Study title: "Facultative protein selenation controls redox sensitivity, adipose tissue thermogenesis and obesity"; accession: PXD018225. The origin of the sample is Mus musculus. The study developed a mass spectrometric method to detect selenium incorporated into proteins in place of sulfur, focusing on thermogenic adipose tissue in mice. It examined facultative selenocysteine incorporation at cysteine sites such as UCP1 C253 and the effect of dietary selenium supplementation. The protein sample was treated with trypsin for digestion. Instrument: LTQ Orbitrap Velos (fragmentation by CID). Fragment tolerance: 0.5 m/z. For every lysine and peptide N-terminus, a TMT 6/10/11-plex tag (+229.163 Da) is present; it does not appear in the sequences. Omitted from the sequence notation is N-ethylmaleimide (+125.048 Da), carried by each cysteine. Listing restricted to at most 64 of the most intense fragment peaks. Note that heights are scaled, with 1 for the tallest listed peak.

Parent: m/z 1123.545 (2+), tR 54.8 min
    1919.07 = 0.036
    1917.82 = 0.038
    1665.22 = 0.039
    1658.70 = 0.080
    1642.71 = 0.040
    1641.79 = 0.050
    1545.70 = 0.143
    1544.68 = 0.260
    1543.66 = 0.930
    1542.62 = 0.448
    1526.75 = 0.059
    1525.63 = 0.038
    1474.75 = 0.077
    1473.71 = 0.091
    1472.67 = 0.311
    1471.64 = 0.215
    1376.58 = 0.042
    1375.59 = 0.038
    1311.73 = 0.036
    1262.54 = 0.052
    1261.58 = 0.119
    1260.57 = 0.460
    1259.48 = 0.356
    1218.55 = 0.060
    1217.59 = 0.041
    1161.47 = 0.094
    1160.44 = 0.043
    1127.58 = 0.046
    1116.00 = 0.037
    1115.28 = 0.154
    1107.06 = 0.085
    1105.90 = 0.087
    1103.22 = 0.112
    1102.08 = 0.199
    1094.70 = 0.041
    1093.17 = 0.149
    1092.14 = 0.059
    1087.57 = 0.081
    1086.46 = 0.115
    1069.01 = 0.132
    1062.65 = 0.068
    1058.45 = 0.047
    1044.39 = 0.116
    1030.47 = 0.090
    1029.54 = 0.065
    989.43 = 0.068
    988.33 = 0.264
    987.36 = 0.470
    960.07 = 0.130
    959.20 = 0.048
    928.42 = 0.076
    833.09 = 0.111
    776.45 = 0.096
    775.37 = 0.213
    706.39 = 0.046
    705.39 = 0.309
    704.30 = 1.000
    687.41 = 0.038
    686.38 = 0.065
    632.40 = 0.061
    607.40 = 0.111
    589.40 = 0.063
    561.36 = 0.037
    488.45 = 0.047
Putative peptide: GSNTDAPDVMTGNCLLQR
Estimated confidence: firm
Other candidates: none found
Theoretical neutral mass: 2245.0670 Da | Matched intensity: 51% | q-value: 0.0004 | Protein: Rabankyrin-5 (Ankfy1, Q810B6) | Protein positions: 447-464 | Organism: Mus musculus
Peaks accounted for: a4 (561.36) | b4 (589.40) | b5-H2O (686.38) | b5-H2O iso1 (687.41) | b5 (704.30) | b5 iso1 (705.39) | b6 (775.37) | b6 iso1 (776.45) | y7 (928.42) | b8 (987.36) | b8 iso1 (988.33) | y8 (1029.54) | a9 (1058.45) | b9 (1086.46) | b9 iso1 (1087.57) | parent-NH3++ (1115.28) | y9 (1160.44) | b10 (1217.59) | y10 (1259.48) | b12 (1375.59) | y12 (1471.64) | b13-NH3 (1472.67) | b13-NH3 iso1 (1473.71) | y13-NH3 (1525.63) | y13 (1542.62)